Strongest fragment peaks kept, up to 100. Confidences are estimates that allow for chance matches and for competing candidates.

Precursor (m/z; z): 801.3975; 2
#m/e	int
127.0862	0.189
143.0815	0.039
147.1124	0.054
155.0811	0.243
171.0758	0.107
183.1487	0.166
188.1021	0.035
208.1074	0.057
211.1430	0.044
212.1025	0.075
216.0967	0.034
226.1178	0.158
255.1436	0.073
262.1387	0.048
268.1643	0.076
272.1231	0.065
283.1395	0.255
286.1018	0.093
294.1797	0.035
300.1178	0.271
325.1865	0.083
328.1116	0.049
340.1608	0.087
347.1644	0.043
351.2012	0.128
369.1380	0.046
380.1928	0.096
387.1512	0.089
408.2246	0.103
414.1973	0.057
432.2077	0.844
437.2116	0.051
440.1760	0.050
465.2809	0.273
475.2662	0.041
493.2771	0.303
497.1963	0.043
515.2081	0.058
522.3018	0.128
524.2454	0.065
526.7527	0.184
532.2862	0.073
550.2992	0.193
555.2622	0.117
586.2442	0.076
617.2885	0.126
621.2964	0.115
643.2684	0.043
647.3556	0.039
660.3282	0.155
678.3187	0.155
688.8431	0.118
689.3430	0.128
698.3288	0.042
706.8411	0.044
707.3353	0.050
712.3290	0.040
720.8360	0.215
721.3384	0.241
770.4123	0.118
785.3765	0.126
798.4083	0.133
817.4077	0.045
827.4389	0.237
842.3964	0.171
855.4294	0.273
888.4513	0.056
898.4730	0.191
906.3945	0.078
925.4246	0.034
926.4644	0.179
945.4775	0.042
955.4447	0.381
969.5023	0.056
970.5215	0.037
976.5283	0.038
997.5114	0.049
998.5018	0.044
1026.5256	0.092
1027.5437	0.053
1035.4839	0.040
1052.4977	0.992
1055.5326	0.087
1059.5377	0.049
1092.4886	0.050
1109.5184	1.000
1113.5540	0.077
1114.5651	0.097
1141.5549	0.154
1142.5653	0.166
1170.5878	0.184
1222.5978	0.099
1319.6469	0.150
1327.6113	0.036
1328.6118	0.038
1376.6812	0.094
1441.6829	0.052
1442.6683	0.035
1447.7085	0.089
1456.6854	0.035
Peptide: GPAGPIGPP[Oxidation]GPAGQP[Oxidation]GDK (confidence 75%)
Neutral mass: 1600.780 Da
Assignments: 147.1124 y1 | 262.1387 y2 | 432.2077 y4 | 617.2885 y6 | 785.3765 y8 | 842.3964 y9 | 955.4447 y10 | 1052.4977 y11 | 526.7527 y11^2+ | 1109.5184 y12 | 555.2622 y12^2+ | 1222.5978 y13 | 1319.6469 y14 | 660.3282 y14^2+ | 1376.6812 y15 | 688.8431 y15^2+ | 1447.7085 y16 | 155.0811 b2 | 226.1178 b3 | 283.1395 b4 | 380.1928 b5 | 493.2771 b6 | 550.2992 b7 | 647.3556 b8 | 1170.5878 b14 | 414.1973 y4-H2O | 1092.4886 y12-NH3 | 208.1074 b3-H2O | 475.2662 b6-H2O | 532.2862 b7-H2O | 127.0862 a2 | 255.1436 a4 | 465.2809 a6 | 522.3018 a7 | 143.0815 internal-P[Oxidation]G-CO | 171.0758 internal-P[Oxidation]G | 183.1487 internal-PI-CO | 211.1430 internal-PI | 268.1643 internal-GPI | 286.1018 internal-P[Oxidation]GD | 325.1865 internal-GPIG | 524.2454 internal-P[Oxidation]GPAGQ | 689.3430 y15^2+ isotope

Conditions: Digested with trypsin. The experiment used LTQ Orbitrap Velos as its mass spectrometer.